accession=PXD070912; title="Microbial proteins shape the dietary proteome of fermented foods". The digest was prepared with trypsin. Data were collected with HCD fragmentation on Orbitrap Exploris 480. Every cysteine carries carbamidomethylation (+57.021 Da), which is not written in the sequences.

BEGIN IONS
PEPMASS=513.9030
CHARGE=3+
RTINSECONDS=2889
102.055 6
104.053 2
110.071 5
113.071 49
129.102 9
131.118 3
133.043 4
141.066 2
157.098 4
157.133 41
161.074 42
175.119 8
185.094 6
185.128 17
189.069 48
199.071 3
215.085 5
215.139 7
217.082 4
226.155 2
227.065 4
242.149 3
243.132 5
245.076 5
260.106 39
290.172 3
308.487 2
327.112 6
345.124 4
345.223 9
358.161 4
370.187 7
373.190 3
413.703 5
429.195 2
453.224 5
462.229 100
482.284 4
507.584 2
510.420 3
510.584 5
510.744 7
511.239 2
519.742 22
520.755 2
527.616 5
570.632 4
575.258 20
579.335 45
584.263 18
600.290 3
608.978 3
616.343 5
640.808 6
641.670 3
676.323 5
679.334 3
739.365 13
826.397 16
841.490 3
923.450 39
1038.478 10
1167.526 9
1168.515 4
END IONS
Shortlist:
1. GMAIEDPSCPHGIR (90%)
Molecular formula: C63H102N20O21S2 | Theoretical neutral mass: 1538.6970 Da | Mass error: -6.4 ppm | Bonds covered: 11 of 13 | Observed mass: 1538.687 Da | Residues the ladder does not order: G1-M2, G12-I13
Annotation: 102.055 Imm-E, 104.053 Imm-M, 110.071 Imm-H, 133.043 Imm-C(cam), 157.098 PS-CO internal, 157.133 AI-CO internal, 161.074 a2, 175.119 y1, 185.094 PS internal, 185.128 AI internal, 189.069 b2, 215.139 IE-CO internal, 217.082 ED-CO internal, 227.065 ED-H2O internal, 243.132 IE internal, 245.076 ED internal, 260.106 b3, 290.172 y5++, 327.112 PSC-H2O internal, 345.124 PSC internal, 345.223 y3, 358.161 IED internal, 370.187 y6++, 373.190 b4, 413.703 y7++, 429.195 AIED internal, 453.224 y8-H2O++, 462.229 y8++, 482.284 y4, 519.742 y9++, 575.258 y10-H2O++, 579.335 y5, 584.263 y10++, 640.808 y11++, 676.323 y12++, 739.365 y6, 826.397 y7, 923.450 y8, 1038.478 y9, 1167.526 y10